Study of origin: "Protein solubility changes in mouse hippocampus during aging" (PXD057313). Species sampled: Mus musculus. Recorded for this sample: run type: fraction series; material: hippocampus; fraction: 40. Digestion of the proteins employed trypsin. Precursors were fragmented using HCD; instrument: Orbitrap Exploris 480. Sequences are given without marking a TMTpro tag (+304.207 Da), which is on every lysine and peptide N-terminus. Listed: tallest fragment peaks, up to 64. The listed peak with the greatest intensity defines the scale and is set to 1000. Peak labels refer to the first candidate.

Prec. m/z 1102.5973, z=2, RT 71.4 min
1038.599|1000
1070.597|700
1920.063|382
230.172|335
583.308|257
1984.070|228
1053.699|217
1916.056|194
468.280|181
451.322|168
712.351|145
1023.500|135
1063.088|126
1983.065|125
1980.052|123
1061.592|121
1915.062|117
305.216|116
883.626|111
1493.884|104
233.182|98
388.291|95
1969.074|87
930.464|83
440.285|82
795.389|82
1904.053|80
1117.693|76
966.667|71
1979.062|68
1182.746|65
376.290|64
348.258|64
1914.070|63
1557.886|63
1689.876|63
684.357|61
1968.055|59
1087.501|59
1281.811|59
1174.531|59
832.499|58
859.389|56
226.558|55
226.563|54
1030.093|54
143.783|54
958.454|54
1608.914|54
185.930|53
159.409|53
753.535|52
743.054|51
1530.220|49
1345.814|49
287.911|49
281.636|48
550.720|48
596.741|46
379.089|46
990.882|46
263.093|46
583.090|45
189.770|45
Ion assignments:
451.322,y1
883.626,y2
1117.693,y4
1345.814,y6
468.280,b1
583.308,b2
712.351,b3
859.389,b4
958.454,b5
1087.501,b6
1174.531,b7
966.667,y3-64
1053.699,y4-64
1182.746,y5-64
1281.811,y6-64
1557.886,y8-64
795.389,b4-64
1023.500,b6-64
1689.876,b9-64
440.285,a1
684.357,a3
930.464,a5
1070.597,parent-64^2
305.216,intact tag
Best match: YDEM[Oxidation]VESM[Oxidation]KK
Confidence: 0.99
Share of listed intensity explained: 40%; Backbone bonds with an ion: 9 of 9; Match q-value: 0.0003; Taxon: Mus musculus; Neutral mass: 2203.180 Da